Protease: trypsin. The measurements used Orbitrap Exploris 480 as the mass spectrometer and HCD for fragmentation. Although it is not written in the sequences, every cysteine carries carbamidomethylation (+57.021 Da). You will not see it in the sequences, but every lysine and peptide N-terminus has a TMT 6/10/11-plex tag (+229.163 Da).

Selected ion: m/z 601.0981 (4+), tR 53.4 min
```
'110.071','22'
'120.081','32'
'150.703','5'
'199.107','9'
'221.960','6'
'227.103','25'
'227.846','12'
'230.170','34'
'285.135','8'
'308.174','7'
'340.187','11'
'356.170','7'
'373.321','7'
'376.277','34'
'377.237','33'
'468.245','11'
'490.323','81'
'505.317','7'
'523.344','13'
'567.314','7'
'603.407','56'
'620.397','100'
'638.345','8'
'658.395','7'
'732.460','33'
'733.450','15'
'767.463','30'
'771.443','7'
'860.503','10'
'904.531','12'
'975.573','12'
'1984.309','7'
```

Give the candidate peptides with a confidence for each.
FLLEQPEIQVAHFPFK - almost certain

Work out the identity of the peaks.
110.071 (imm H); 120.081 (imm F); 199.107 (int(PE-28)); 227.103 (int(PE)); 230.170 (cleaved tag); 285.135 (int(HF)); 308.174 (int(VAH)); 340.187 (int(PEI)); 356.170 (int(AHF)); 376.277 (y1); 377.237 (b1); 468.245 (int(LEQP)); 490.323 (b2); 523.344 (y2); 567.314 (int(PEIQV)); 603.407 (b3); 620.397 (y3); 658.395 (y9(2+)); 732.460 (b4); 767.463 (y4); 771.443 (y11(2+)); 860.503 (b5); 904.531 (y5); 975.573 (y6)

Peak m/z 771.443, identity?
What appears at m/z 771.443 is y11(2+), namely the last 11 residues (PEIQVAHFPFK), charge 2+.

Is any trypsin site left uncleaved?
None present.

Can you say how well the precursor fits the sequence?
m/z (calc) = 601.0976; error = +0.9 ppm.

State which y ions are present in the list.
y1, y2, y3, y4, y5, y6, y9 and y11.